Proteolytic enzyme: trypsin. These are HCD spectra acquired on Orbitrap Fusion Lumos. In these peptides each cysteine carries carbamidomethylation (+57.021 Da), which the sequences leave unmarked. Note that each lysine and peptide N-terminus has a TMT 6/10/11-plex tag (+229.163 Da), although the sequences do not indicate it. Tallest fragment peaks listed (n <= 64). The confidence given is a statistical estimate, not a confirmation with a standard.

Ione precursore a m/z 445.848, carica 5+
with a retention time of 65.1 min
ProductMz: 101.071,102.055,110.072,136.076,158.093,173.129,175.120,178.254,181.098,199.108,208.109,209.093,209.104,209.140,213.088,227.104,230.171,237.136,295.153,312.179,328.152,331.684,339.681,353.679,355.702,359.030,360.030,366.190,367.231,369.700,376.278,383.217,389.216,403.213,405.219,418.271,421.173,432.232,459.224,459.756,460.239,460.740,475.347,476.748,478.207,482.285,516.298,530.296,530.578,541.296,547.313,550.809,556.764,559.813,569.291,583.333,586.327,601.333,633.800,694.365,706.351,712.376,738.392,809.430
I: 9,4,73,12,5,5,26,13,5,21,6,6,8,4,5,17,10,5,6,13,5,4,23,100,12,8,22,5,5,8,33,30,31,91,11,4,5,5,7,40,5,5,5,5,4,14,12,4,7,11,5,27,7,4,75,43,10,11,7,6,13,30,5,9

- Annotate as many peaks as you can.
  y1 +R = 175.120 | y2 +H = 312.179 | y3 +A = 383.217 | y4 +V = 482.285 | y5 +T = 583.333 | y6 +E = 712.376 | y7 +P = 809.430 | y7^2 = 405.219 | b2 +DS = 432.232 | b3 +H = 569.291 | b4 +H = 706.351 | b4^2 = 353.679 | b5^2 +V = 403.213 | b6^2 +I = 459.756 | b7^2 +L = 516.298 | b8^2 +S = 559.813 | y1-NH3 = 158.093 | y2-NH3 = 295.153 | y3-NH3 = 366.190 | y6-H2O = 694.365 | y8-H2O^2 = 460.239 | y8-NH3^2 = 460.740 | b8-H2O^2 = 550.809 | b9-H2O^2 = 586.327 | a3 = 541.296 | int. PE-CO = 199.108 | int. PE-H2O = 209.093 | int. AH = 209.104 | int. HV-CO = 209.140 | int. PE = 227.104 | int. HV = 237.136 | int. PET = 328.152 | Imm-Q = 101.071 | Imm-E = 102.055 | Imm-H = 110.072 | whole tag = 230.171

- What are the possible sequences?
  {"DSHHVILSAVQPETVAHR": "high"}

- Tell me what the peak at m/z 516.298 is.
  That peak, m/z 516.298, is b7^2: the first 7 residues (DSHHVIL), charge 2+.